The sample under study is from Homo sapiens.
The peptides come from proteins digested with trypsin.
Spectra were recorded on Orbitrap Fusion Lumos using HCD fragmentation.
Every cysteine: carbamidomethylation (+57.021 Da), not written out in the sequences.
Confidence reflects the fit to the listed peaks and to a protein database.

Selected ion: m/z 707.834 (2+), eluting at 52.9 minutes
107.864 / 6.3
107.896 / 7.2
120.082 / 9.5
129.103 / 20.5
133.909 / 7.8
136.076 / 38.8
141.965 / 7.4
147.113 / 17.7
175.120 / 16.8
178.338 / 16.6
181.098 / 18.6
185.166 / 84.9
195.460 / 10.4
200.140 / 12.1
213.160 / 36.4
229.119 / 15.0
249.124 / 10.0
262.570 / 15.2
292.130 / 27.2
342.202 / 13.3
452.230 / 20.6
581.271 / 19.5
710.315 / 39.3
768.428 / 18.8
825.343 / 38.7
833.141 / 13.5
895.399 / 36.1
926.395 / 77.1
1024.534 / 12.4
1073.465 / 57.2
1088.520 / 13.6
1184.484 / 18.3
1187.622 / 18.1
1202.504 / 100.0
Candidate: LVEFTDEEGYGR
Reliability: very high
Modified residues: none | Calculated mass: 1413.6412 Da | Intensity explained: 68% | Cleavages seen: 8 of 11 | Source protein: Splicing factor 3A subunit 3 (SF3A3, Q12874) | Termini: one end was not made by the enzyme | Order not fixed by the main ion series: L1-V2, G9-G11
Annotation: 175.12 y(1) +R | 452.23 y(4) +GYG | 581.27 y(5) +E | 710.32 y(6) +E | 825.34 y(7) +D | 926.40 y(8) +T | 1073.47 y(9) +F | 1202.50 y(10) +E | 213.16 b(2) +LV | 342.20 b(3) +E | 1184.48 y(10)-18 | 185.17 a(2) | 229.12 int. VE | 249.12 int. FT | 120.08 immonium F | 136.08 immonium Y